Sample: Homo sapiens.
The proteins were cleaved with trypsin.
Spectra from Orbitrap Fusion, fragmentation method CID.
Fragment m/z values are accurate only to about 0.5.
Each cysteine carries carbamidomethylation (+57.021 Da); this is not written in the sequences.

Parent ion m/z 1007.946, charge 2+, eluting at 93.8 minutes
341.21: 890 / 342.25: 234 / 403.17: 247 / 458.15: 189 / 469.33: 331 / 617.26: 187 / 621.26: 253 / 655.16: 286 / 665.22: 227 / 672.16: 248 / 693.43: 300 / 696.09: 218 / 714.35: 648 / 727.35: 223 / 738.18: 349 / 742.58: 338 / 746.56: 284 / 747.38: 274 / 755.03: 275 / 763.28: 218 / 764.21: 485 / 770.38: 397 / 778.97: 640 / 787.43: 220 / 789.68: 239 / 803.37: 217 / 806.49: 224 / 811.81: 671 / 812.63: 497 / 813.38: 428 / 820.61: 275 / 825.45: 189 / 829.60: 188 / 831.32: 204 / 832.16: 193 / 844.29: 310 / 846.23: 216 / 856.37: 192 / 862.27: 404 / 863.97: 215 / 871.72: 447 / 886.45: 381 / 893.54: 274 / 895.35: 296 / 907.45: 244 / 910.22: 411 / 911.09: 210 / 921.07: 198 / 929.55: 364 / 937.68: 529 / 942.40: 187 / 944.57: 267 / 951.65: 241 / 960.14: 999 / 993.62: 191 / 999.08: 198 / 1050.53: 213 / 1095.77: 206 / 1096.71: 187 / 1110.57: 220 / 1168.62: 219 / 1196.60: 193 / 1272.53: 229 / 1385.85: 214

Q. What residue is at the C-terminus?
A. Glutamine, written Q.

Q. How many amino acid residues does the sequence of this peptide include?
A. Peptide length = 17 residues.

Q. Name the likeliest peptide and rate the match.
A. LCEGPDFSTDFNYKPPQ [near certain]

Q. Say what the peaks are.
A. y3 at 341.21, b3 at 403.17, y4 at 469.33, b6 at 672.16, y6 at 746.56, y15(2+) at 871.72, b15(2+) at 886.45, y7 at 893.54, y16(2+) at 951.65, precursor-H2O(2+) at 999.08, y10 at 1196.60

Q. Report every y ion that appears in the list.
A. y3, y4, y6, y7, y10, y15 and y16.